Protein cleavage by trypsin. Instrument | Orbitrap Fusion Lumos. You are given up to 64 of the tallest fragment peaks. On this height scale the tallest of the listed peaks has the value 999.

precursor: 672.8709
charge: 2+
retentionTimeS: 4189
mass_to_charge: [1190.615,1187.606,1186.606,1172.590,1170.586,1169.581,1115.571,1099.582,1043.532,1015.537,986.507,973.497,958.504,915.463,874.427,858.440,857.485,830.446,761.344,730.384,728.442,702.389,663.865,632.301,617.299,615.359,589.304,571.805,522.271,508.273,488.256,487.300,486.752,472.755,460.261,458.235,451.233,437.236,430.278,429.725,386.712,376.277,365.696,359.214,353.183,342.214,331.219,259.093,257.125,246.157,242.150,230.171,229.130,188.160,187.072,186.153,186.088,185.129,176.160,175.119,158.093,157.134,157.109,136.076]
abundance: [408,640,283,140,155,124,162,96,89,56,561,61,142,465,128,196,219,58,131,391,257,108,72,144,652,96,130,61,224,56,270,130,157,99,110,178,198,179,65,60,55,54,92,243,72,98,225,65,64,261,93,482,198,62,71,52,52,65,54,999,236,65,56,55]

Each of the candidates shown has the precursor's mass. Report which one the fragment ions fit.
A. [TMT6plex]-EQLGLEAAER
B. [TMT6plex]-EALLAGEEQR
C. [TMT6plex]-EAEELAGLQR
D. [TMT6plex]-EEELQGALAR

[TMT6plex]-EEELQGALAR, option D.

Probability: 0.99
Identified fragments: {"y1-H2O": 157.109, "internal AL-CO": 157.134, "y1-NH3": 158.093, "y1": 175.119, "internal AL": 185.129, "internal QG": 186.088, "y2-NH3": 229.130, "tag ion": 230.171, "internal LQ": 242.150, "y2": 246.157, "internal QGA": 257.125, "internal EE": 259.093, "a1": 331.219, "y3-NH3": 342.214, "b1": 359.214, "y4": 430.278, "a2": 460.261, "y5": 487.300, "b2": 488.256, "a3": 589.304, "y6": 615.359, "b3": 617.299, "precursor-H2O(2+)": 663.865, "a4": 702.389, "y7": 728.442, "b4": 730.384, "a5": 830.446, "y8": 857.485, "b5": 858.440, "b6": 915.463, "a7": 958.504, "b7": 986.507, "b8": 1099.582}
Probably co-isolated: [TMT6plex]-RQEEEAAVLEAGEEAR, 3+, precursor 672.68. Ions: y6 632.301, y7 761.344, y8 874.427, y9 973.497, b7 1043.532, y11 1115.571